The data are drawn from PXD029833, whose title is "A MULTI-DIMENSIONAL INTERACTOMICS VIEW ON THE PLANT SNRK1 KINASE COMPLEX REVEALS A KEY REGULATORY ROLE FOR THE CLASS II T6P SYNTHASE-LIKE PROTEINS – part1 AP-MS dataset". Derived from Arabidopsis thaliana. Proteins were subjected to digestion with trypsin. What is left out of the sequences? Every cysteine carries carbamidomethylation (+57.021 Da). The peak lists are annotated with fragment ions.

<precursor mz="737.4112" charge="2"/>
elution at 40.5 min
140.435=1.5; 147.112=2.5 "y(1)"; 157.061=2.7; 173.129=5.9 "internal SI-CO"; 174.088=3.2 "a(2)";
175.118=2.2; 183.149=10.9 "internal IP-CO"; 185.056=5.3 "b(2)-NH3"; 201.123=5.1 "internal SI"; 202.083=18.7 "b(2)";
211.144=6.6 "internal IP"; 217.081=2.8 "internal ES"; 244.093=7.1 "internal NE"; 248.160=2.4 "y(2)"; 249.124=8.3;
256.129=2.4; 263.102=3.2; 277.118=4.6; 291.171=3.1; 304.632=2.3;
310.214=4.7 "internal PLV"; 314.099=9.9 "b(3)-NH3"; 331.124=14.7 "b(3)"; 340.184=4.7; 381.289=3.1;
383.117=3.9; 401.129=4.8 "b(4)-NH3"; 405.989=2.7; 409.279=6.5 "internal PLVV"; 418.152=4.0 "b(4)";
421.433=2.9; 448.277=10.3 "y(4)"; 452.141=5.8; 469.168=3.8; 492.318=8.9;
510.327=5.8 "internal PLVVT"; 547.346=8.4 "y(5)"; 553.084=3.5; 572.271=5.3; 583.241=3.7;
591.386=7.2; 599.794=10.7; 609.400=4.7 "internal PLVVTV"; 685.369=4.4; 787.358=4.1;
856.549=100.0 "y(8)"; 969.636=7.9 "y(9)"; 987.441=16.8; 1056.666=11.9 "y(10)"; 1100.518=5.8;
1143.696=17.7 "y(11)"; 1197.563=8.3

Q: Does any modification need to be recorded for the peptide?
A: Modifications to report: none.

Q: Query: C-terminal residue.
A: Lysine, written K.

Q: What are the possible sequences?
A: SNESSIPLVVTVTK (high, 99%)